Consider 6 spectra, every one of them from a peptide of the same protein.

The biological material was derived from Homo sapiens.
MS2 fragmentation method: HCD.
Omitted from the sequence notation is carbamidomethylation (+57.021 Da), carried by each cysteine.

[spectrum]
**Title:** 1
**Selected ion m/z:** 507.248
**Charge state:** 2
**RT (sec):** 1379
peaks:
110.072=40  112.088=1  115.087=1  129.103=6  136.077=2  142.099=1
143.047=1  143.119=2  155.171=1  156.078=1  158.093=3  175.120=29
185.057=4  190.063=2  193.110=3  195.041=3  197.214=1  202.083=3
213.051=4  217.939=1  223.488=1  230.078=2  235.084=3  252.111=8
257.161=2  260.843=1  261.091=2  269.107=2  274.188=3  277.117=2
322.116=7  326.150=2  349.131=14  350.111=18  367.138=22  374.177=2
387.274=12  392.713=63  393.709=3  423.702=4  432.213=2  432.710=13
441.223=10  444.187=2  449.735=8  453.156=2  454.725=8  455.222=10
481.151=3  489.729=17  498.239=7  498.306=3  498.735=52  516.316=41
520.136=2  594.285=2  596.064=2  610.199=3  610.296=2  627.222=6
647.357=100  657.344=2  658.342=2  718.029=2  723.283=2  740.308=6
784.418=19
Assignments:
m/z 110.072: Imm-H
m/z 112.088: Imm-R-NH3
m/z 158.093: y1-NH3
m/z 175.120: y1
m/z 202.083: a2
m/z 213.051: b2-NH3
m/z 230.078: b2
m/z 252.111: internal-NH
m/z 257.161: y2-NH3
m/z 261.091: internal-ME
m/z 269.107: internal-HM
m/z 274.188: y2
m/z 349.131: b3-H2O
m/z 350.111: b3-NH3
m/z 367.138: b3
m/z 374.177: internal-MEL
m/z 387.274: y3
m/z 392.713: y6++
m/z 441.223: y7-NH3++
m/z 449.735: y7++
m/z 481.151: b4-NH3
m/z 498.239: p-H2O++
m/z 498.306: y4-H2O
m/z 498.735: p-NH3++
m/z 516.316: y4
m/z 610.199: b5-NH3
m/z 627.222: b5
m/z 647.357: y5
m/z 723.283: b6-NH3
m/z 740.308: b6
m/z 784.418: y6
Match: DNHMELVR, 99%

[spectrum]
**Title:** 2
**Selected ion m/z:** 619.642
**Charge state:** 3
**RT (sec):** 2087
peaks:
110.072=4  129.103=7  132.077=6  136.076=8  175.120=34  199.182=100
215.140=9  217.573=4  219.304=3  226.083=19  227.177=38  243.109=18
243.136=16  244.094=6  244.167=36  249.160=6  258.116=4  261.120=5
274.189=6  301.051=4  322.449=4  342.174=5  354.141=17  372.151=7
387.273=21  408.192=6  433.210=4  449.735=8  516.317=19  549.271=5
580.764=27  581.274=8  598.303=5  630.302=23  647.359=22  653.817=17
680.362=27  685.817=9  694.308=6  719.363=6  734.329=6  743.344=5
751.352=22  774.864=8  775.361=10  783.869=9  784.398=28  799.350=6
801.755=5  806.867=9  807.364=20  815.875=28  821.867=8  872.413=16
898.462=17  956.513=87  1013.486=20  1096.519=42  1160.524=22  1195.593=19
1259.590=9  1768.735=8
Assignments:
m/z 110.072: Imm-H
m/z 175.120: y1
m/z 199.182: a2
m/z 215.140: internal-LE-CO
m/z 226.083: internal-EN-H2O
m/z 227.177: b2
m/z 243.109: internal-NQ
m/z 243.136: internal-LE
m/z 244.094: internal-EN
m/z 274.189: y2
m/z 354.141: internal-ENQ-H2O
m/z 372.151: internal-ENQ
m/z 387.273: y3
m/z 449.735: y7++
m/z 516.317: y4
m/z 580.764: y9++
m/z 598.303: y10-CH4SO++
m/z 630.302: y10++
m/z 647.359: y5
m/z 680.362: b6-NH3
m/z 685.817: y11-NH3++
m/z 751.352: y12++
m/z 783.869: y13-CH4SO++
m/z 806.867: y13-H2O++
m/z 807.364: y13-NH3++
m/z 815.875: y13++
m/z 872.413: y14++
m/z 898.462: y7
m/z 1013.486: y8
m/z 1096.519: y9-CH4SO
m/z 1160.524: y9
m/z 1195.593: y10-CH4SO
m/z 1259.590: y10
Match: ILENQVM[Oxidation]DNHMELVR, 99%

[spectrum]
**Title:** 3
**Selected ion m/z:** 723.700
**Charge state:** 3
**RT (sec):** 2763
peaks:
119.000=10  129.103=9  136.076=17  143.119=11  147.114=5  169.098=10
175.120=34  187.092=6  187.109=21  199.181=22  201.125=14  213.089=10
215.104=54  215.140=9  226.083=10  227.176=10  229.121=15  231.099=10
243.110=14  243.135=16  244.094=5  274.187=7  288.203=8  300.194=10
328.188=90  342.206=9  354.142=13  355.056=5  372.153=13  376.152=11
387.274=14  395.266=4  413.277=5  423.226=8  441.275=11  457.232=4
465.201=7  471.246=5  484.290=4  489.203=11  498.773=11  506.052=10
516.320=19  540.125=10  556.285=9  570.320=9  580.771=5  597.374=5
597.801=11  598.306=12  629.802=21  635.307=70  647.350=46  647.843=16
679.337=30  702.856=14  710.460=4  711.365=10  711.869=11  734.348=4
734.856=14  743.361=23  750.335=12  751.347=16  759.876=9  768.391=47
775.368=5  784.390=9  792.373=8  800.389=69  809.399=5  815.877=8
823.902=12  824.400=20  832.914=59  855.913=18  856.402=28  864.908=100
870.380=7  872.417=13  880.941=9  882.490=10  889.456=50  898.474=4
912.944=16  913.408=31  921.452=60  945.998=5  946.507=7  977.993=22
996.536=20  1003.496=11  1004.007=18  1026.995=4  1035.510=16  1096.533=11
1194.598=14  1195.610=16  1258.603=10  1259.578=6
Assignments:
m/z 187.109: a2
m/z 215.104: b2
m/z 288.203: y2
m/z 300.194: a3
m/z 328.188: b3
m/z 342.206: internal-DIL
m/z 354.142: internal-ENQ-H2O
m/z 372.153: internal-ENQ
m/z 387.274: y3
m/z 413.277: a4
m/z 441.275: b4
m/z 471.246: internal-DILE
m/z 570.320: b5
m/z 629.802: y10++
m/z 679.337: y11++
m/z 734.856: y12-NH3++
m/z 743.361: y12++
m/z 800.389: y13++
m/z 855.913: y14-H2O++
m/z 856.402: y14-NH3++
m/z 864.908: y14++
m/z 912.944: y15-NH3++
m/z 921.452: y15++
m/z 977.993: y16++
m/z 1026.995: y17-NH3++
m/z 1035.510: y17++
m/z 1258.603: y10
Match: VDILENQVMDN[Deamidated]HMELVRL, 98%

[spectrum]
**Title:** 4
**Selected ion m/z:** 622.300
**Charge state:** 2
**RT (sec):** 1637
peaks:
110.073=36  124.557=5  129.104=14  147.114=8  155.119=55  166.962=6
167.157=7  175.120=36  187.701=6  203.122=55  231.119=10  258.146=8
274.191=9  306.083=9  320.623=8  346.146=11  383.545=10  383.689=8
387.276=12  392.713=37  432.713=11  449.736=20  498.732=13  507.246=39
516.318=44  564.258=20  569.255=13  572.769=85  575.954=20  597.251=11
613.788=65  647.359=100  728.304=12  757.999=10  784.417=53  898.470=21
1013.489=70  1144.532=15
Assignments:
m/z 110.073: Imm-H
m/z 175.120: y1
m/z 203.122: a2
m/z 231.119: b2
m/z 274.191: y2
m/z 346.146: b3
m/z 387.276: y3
m/z 392.713: y6++
m/z 449.736: y7++
m/z 498.732: y8-NH3++
m/z 507.246: y8++
m/z 516.318: y4
m/z 564.258: y9-NH3++
m/z 569.255: a5
m/z 572.769: y9++
m/z 597.251: b5
m/z 613.788: p-NH3++
m/z 647.359: y5
m/z 784.417: y6
m/z 898.470: y7
m/z 1013.489: y8
m/z 1144.532: y9
Match: VMDNHMELVR, 90%

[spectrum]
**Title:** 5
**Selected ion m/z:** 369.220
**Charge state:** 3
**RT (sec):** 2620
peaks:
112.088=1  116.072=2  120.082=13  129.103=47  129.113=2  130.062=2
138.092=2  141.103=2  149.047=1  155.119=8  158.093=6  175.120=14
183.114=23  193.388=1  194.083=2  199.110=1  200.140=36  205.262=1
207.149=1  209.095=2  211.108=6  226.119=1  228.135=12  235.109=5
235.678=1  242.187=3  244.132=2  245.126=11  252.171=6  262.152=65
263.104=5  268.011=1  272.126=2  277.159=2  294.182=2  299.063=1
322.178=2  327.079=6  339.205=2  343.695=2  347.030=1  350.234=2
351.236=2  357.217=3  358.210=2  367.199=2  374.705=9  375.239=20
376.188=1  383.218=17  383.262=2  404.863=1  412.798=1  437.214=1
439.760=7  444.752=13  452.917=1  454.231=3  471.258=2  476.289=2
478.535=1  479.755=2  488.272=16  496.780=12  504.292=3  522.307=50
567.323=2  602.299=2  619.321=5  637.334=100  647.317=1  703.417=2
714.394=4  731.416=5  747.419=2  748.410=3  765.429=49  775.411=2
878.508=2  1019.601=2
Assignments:
m/z 112.088: Imm-R-NH3
m/z 120.082: Imm-F
m/z 129.113: Imm-R
m/z 158.093: y1-NH3
m/z 175.120: y1
m/z 200.140: a2
m/z 211.108: b2-NH3
m/z 228.135: b2
m/z 235.109: internal-DF-CO
m/z 242.187: internal-LK
m/z 244.132: internal-KD
m/z 245.126: y2-NH3
m/z 262.152: y2
m/z 263.104: internal-DF
m/z 357.217: internal-LKD
m/z 358.210: y3-NH3
m/z 374.705: y6-NH3++
m/z 375.239: y3
m/z 376.188: internal-DFI
m/z 383.218: y6++
m/z 439.760: y7++
m/z 471.258: internal-NLKD
m/z 488.272: y8-NH3++
m/z 496.780: y8++
m/z 504.292: y4-H2O
m/z 522.307: y4
m/z 619.321: y5-H2O
m/z 637.334: y5
m/z 703.417: a6
m/z 731.416: b6
m/z 747.419: y6-H2O
m/z 748.410: y6-NH3
m/z 765.429: y6
m/z 878.508: y7
Match: LNLKDFISR, 99%

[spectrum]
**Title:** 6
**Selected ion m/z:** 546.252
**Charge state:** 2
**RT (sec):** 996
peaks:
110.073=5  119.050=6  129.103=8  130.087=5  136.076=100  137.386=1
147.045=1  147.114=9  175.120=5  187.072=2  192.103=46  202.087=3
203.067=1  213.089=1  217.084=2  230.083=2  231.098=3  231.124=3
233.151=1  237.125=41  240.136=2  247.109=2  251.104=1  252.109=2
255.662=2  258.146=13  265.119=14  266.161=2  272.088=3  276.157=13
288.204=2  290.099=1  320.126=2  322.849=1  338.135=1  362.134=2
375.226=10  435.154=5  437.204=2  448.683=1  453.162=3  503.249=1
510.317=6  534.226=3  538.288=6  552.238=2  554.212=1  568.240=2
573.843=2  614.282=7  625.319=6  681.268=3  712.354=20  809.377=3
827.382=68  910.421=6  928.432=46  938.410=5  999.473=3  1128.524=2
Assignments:
m/z 129.103: y1-H2O
m/z 130.087: y1-NH3
m/z 136.076: Imm-Y
m/z 147.114: y1
m/z 203.067: internal-DS
m/z 217.084: internal-TD
m/z 237.125: a2
m/z 247.109: b2-H2O
m/z 251.104: internal-SY
m/z 258.146: y2-H2O
m/z 265.119: b2
m/z 272.088: internal-DSS-H2O
m/z 276.157: y2
m/z 290.099: internal-DSS
m/z 320.126: internal-SSY-H2O
m/z 338.135: internal-SSY
m/z 362.134: b3-H2O
m/z 375.226: y3
m/z 437.204: internal-SSYV
m/z 453.162: internal-DSSY
m/z 538.288: y4
m/z 554.212: b5
m/z 625.319: y5
m/z 712.354: y6
m/z 809.377: y7-H2O
m/z 827.382: y7
m/z 910.421: y8-H2O
m/z 928.432: y8
Match: YTDSSYVEK, 99%

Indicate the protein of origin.
Glutathione S-transferase Mu 5 (GSTM5, P46439).

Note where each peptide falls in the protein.
YTDSSYVEK (23-31), VDILENQVMDNHMELVRL (97-114), ILENQVMDNHMELVR (99-113), VMDNHMELVR (104-113), DNHMELVR (106-113), LNLKDFISR (179-187).

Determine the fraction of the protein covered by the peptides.
Residues covered: 36; residues in the protein: 218; coverage: 17%.